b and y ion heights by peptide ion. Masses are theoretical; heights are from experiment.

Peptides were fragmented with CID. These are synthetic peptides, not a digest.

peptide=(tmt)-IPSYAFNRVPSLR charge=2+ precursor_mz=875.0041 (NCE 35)
- 288.203: 2 = y2
- 343.254: 100 = b1
- 472.288: 37 = y4
- 527.339: 7 = b3
- 571.356: 25 = y5
- 589.830: 14 = b8++
- 611.838: 2 = y10++
- 639.364: 8 = b9++
- 655.354: 3 = y11++
- 687.890: 3 = b10++
- 690.402: 8 = b4
- 703.881: 100 = y12++
- 727.457: 7 = y6
- 731.406: 14 = b11++
- 761.440: 12 = b5
- 787.948: 32 = b12++
- 841.500: 7 = y7
- 908.508: 7 = b6
- 988.569: 3 = y8
- 1022.551: 8 = b7
- 1059.606: 7 = y9
- 1178.652: 24 = b8
- 1222.669: 3 = y10
- 1277.720: 24 = b9
- 1309.701: 2 = y11
- 1406.754: 66 = y12
- 1461.805: 3 = b11
- 1574.889: 32 = b12

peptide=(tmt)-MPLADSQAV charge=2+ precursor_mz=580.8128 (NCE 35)
- 189.123: 5 = y2
- 361.211: 18 = b1
- 404.214: 5 = y4
- 519.241: 5 = y5
- 571.348: 100 = b3
- 642.385: 14 = b4
- 757.412: 9 = b5
- 800.415: 18 = y8
- 844.444: 5 = b6
- 972.502: 23 = b7

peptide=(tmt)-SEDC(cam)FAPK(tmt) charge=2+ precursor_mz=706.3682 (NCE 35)
- 317.202: 5 = b1
- 376.276: 18 = y1
- 446.245: 15 = b2
- 473.328: 84 = y2
- 483.749: 1 = y6++
- 544.366: 17 = y3
- 548.271: 3 = y7++
- 561.272: 100 = b3
- 691.434: 19 = y4
- 721.302: 11 = b4
- 851.465: 82 = y5
- 868.371: 31 = b5
- 939.408: 66 = b6
- 966.492: 20 = y6
- 1036.461: 5 = b7
- 1095.534: 5 = y7

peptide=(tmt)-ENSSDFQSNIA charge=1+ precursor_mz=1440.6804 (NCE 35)
- 473.256: 5 = b2
- 532.273: 3 = y5
- 560.288: 6 = b3
- 647.320: 7 = b4
- 762.347: 96 = b5
- 881.400: 4 = y8
- 909.415: 27 = b6
- 1037.474: 54 = b7
- 1082.475: 1 = y10
- 1124.506: 19 = b8
- 1238.549: 97 = b9
- 1351.633: 100 = b10

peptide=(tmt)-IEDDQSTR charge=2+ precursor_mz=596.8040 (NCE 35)
- 175.119: 5 = y1
- 276.167: 1 = y2
- 343.254: 5 = b1
- 361.159: 1 = y6++
- 363.199: 2 = y3
- 425.680: 1 = y7++
- 472.297: 6 = b2
- 491.257: 50 = y4
- 587.324: 100 = b3
- 606.284: 16 = y5
- 702.351: 45 = b4
- 721.311: 3 = y6
- 830.409: 6 = b5
- 850.354: 8 = y7
- 917.441: 2 = b6
- 1018.489: 5 = b7

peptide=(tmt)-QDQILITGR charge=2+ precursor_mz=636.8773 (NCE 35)
- 232.140: 2 = y2
- 333.188: 9 = y3
- 358.229: 17 = b1
- 400.753: 2 = y7++
- 446.272: 9 = y4
- 473.256: 100 = b2
- 559.356: 11 = y5
- 601.314: 17 = b3
- 672.440: 7 = y6
- 714.398: 30 = b4
- 800.499: 84 = y7
- 827.482: 39 = b5
- 915.526: 28 = y8
- 940.567: 29 = b6
- 1041.614: 7 = b7
- 1098.636: 8 = b8

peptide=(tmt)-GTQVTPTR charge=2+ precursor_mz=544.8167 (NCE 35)
- 175.119: 17 = y1
- 276.167: 2 = y2
- 287.192: 6 = b1
- 373.219: 15 = y3
- 388.239: 8 = b2
- 401.725: 2 = y7++
- 474.267: 12 = y4
- 516.298: 25 = b3
- 573.336: 8 = y5
- 615.366: 39 = b4
- 701.394: 9 = y6
- 716.414: 100 = b5
- 802.442: 9 = y7
- 813.467: 1 = b6
- 914.514: 30 = b7

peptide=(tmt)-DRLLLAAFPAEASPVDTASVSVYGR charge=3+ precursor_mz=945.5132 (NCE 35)
- 345.197: 2 = b1
- 395.204: 5 = y3
- 420.779: 2 = b5++
- 456.297: 6 = b6++
- 491.816: 10 = b7++
- 494.272: 3 = y4
- 501.298: 1 = b2
- 565.350: 28 = b8++
- 581.304: 13 = y5
- 614.382: 5 = b3
- 625.822: 13 = y12++
- 649.395: 10 = b10++
- 669.338: 3 = y13++
- 680.373: 6 = y6
- 713.916: 56 = b11++
- 727.466: 3 = b4
- 749.435: 39 = b12++
- 767.405: 17 = y7
- 769.378: 1 = y15++
- 792.951: 100 = b13++
- 804.897: 2 = y16++
- 838.442: 11 = y8
- 840.550: 4 = b5
- 841.477: 5 = b14++
- 853.423: 26 = y17++
- 891.012: 13 = b15++
- 911.588: 8 = b6
- 926.957: 11 = y18++
- 939.489: 7 = y9
- 948.525: 2 = b16++
- 982.625: 12 = b7
- 999.049: 4 = b17++
- 1034.568: 8 = b18++
- 1054.516: 20 = y10
- 1078.083: 6 = b19++
- 1111.079: 2 = y22++
- 1127.618: 7 = b20++
- 1129.693: 44 = b8
- 1153.585: 8 = y11
- 1167.621: 1 = y23++
- 1171.134: 6 = b21++
- 1220.668: 4 = b22++
- 1245.671: 7 = y24++
- 1250.638: 83 = y12
- 1297.783: 4 = b10
- 1302.200: 5 = b23++
- 1330.710: 2 = b24++
- 1337.670: 30 = y13
- 1408.707: 17 = y14
- 1426.826: 5 = b11
- 1497.863: 8 = b12
- 1537.749: 4 = y15
- 1584.895: 13 = b13
- 1608.786: 3 = y16
- 1705.839: 10 = y17
- 1852.908: 1 = y18